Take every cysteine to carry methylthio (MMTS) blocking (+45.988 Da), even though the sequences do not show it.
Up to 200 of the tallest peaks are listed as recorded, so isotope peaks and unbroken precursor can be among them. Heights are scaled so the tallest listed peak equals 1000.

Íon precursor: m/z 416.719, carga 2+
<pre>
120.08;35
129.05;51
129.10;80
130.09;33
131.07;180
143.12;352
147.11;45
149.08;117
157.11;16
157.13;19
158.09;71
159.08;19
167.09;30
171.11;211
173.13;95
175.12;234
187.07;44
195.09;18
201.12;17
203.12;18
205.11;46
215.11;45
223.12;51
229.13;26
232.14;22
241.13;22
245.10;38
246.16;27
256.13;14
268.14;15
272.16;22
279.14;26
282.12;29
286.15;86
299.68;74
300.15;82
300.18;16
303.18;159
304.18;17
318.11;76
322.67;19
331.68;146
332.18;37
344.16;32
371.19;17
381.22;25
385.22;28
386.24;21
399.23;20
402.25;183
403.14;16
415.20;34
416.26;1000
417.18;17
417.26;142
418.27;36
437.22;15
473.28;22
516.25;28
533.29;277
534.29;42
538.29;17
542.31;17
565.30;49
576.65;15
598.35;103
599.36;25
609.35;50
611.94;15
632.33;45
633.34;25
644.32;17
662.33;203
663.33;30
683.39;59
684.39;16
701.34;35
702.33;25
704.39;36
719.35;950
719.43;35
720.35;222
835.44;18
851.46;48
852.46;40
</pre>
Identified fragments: a(2) = 143.12 | y(1)-18 = 157.11 | y(1)-17 = 158.09 | internal GE-28 = 159.08 | b(2) = 171.11 | y(1) = 175.12 | internal GE = 187.07 | y(2)-17 = 229.13 | y(2) = 246.16 | a(3) = 272.16 | y(3)-17 = 286.15 | b(3) = 300.15 | y(3) = 303.18 | y(3) 13C = 304.18 | internal GEM = 318.11 | y(4)-17 = 385.22 | y(4) = 402.25 | internal GEMV = 417.18 | y(5)-17 = 516.25 | y(5) = 533.29 | y(5) 13C = 534.29 | y(6) = 662.33 | y(6) 13C = 663.33 | y(7)-18 = 701.34 | y(7)-17 = 702.33 | y(7) = 719.35 | y(7) 13C = 720.35
ID: IGEMVGAR (prob. 99%)
Elemental formula: C34H61N11O11S
Matched intensity: 51%
Backbone bonds with an ion: 7 of 7
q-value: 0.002
Source protein: Nucleolar protein 56 (AXG93_2415s1090, A0A176VUP9)
Position in protein: 347-354
Order not shown by the fragments: none

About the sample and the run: Source organism: Marchantia polymorpha. The peptides result from digestion with trypsin. Instrument used: Orbitrap Exploris 480. Fragmentation used: HCD.